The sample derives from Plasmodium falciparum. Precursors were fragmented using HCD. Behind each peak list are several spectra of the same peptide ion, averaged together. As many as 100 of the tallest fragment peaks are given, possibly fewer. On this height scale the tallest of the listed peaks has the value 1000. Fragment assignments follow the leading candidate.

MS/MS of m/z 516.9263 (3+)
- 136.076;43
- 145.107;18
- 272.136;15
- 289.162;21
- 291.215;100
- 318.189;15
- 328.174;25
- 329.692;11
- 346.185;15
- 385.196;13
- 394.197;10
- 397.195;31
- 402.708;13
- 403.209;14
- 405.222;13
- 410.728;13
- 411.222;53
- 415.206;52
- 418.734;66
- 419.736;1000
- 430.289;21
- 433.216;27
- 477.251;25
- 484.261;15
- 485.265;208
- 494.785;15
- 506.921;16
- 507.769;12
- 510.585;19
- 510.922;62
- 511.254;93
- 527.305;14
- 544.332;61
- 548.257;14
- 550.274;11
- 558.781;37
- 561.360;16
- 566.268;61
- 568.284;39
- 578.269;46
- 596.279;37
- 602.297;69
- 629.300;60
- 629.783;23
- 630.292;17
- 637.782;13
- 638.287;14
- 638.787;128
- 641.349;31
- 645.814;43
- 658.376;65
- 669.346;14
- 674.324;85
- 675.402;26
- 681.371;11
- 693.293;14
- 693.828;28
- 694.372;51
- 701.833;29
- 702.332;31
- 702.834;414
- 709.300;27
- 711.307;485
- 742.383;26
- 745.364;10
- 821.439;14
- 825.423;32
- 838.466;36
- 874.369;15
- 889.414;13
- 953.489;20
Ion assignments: 291.215 (y1 +K(+144.10)), 561.360 (y3 +NR), 675.402 (y4 +N), 838.466 (y5 +Y), 419.736 (y5^2), 953.489 (y6 +D), 477.251 (y6^2), 558.781 (y7^2 +Y), 602.297 (y8^2 +S), 645.814 (y9^2 +S), 674.324 (y10^2 +G), 346.185 (b3 +(+144.10)-GGS), 433.216 (b4 +S), 596.279 (b5 +Y), 711.307 (b6 +D), 874.369 (b7 +Y), 629.783 (b10^2 +NNR), 430.289 (y2-NH3), 544.332 (y3-NH3), 658.376 (y4-NH3), 329.692 (y4-NH3^2), 821.439 (y5-NH3), 411.222 (y5-NH3^2), 328.174 (b3-H2O), 415.206 (b4-H2O), 578.269 (b5-H2O), 693.293 (b6-H2O), 318.189 (a3), 405.222 (a4), 568.284 (a5), 510.922 (prec-H2O^3), 511.254 (prec-NH3^3), 385.196 (int(NNR)), 548.257 (int(YNNR)), 136.076 (immonium Y), 145.107 (cleaved tag), 630.292 (b10^2 isotope)
Suggested sequence: (+144.10)-GGSSYDYNNRK(+144.10)
ID confidence: 99%
Alternative assignments: -
PTMs: an iTRAQ 4-plex tag on the N-terminus and an iTRAQ 4-plex tag on K11; Elemental formula: C60[13C]6H101N19[15N]2O22; Theoretical neutral mass: 1547.7572 Da; Backbone bonds with an ion: 9 of 10